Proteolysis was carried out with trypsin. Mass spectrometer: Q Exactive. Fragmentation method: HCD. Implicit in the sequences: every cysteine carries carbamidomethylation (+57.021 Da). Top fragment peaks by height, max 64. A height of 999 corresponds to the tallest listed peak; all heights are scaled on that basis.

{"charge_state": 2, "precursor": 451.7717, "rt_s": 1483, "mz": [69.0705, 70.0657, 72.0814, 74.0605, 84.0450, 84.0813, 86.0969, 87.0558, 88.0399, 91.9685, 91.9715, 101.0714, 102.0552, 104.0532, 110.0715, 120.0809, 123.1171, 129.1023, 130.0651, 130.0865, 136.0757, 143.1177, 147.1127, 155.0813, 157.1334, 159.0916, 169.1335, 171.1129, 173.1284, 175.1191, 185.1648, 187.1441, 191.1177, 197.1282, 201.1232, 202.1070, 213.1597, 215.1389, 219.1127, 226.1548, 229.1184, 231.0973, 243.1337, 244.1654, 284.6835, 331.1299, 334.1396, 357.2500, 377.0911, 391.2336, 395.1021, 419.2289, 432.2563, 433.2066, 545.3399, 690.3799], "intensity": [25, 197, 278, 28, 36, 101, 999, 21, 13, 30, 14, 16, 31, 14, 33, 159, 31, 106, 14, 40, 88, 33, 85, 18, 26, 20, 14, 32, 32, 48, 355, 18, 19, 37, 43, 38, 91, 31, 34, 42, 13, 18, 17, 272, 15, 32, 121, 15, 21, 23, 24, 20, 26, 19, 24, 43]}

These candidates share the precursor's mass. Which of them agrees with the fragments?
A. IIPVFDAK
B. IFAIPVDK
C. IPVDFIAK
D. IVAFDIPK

D fits best. b and y ions that find a matching peak: 1 for A, 1 for B, 1 for C and 5 for D.

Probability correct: 0.95
Labelled peaks: 86.0969: immonium L/I; 185.1648: a2; 72.0814: immonium V; 244.1654: y2; 70.0657: immonium P; 120.0809: immonium F; 334.1396: int(AFD); 129.1023: y1-H2O; 84.0813: immonium K-NH3; 213.1597: b2; 147.1127: y1; 201.1232: int(DI-CO); 690.3799: y6; 226.1548: y2-H2O; 130.0865: y1-NH3; 219.1127: int(AF); 143.1177: int(VA-CO); 171.1129: int(VA); 433.2066: int(VAFD); 191.1177: int(AF-CO); 357.2500: y3; 229.1184: int(DI); 88.0399: immonium D